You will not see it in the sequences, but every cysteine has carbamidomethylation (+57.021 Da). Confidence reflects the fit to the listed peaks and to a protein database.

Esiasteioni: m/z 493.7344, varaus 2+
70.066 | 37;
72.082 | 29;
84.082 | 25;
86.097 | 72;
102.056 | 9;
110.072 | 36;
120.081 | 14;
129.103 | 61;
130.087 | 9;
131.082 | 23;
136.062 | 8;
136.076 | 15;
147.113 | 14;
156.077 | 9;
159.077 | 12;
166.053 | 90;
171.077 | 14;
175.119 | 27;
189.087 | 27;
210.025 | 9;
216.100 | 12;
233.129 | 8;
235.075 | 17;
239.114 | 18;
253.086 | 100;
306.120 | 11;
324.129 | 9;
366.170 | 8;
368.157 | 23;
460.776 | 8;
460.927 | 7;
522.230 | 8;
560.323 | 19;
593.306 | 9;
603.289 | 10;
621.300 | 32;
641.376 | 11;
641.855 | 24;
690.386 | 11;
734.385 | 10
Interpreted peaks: 166.053 is y1 +M[+15.9949], 253.086 is y2 +S, 366.170 is y3 +L, 239.114 is b2 +HT, 368.157 is b3 +E, 522.230 is b5 +PG, 621.300 is b6 +V, 734.385 is b7 +L, 189.087 is y2-CH4SO, 235.075 is y2-H2O, 603.289 is b6-H2O, 593.306 is a6, 70.066 is imm. P, 72.082 is imm. V, 86.097 is imm. L/I, 102.056 is imm. E, 110.072 is imm. H
Peptide matches:
1) HTEPGVLSM[+15.9949] (prob. 99%)
Mods: oxidation on M9 | Elemental formula: C41H67N11O15S | Calculated monoisotopic mass: 985.4539 Da | Error: +0.4 ppm | Share of listed intensity explained: 60% | Cleavages seen: 6 of 8 | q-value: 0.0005 | Protein match: Peptidyl-prolyl cis-trans isomerase (Esi_0014_0052, D8LET8) | Taxon: Ectocarpus siliculosus | Observed mass: 985.454 Da | Termini: one end was not made by the enzyme | Residues the ladder does not order: H1-T2, P4-G5

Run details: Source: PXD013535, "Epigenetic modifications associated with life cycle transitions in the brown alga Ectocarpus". The biological source of the sample is Ectocarpus siliculosus. Conditions of this sample: strain: Ec32; material: histones from isolated nuclei; extract: acid-extracted histones, SDS-PAGE gel band, protease digest. Enzyme: trypsin. These are HCD spectra acquired on Q Exactive HF-X.